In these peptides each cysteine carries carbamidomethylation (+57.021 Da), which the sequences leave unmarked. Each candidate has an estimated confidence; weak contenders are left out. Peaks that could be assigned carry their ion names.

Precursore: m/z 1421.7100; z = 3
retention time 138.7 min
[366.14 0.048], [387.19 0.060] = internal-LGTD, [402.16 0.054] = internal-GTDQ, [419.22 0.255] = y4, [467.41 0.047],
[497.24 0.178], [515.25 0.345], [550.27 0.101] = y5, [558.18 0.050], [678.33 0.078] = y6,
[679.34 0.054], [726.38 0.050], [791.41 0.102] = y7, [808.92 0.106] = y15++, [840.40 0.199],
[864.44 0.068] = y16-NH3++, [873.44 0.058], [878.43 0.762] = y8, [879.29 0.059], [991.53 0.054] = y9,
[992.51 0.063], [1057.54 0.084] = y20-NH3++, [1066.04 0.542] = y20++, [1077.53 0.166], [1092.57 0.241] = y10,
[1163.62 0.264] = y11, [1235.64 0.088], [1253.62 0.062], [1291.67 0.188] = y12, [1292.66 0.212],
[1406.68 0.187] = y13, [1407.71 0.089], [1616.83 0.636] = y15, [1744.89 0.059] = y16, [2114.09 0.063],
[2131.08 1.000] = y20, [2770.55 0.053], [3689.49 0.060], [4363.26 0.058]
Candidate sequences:
1. (ac)-SQQGMTAYGTRRHLYDPKLGTDQPLDQATISLQMGTNK: probable, 90%
Modified residues: acetylation on the N-terminus; Precursor mass error: +5.5 ppm; Bonds covered: 13 of 37; Residues the ladder does not order: S1-K18, L19-D22, P24-L25, G35-K38

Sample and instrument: Sample organism: Homo sapiens. Sample details: material: saphenous vein tissue; clinical group: varicose vein; extract: 4 M guanidine hydrochloride extract. Dissociation method: HCD.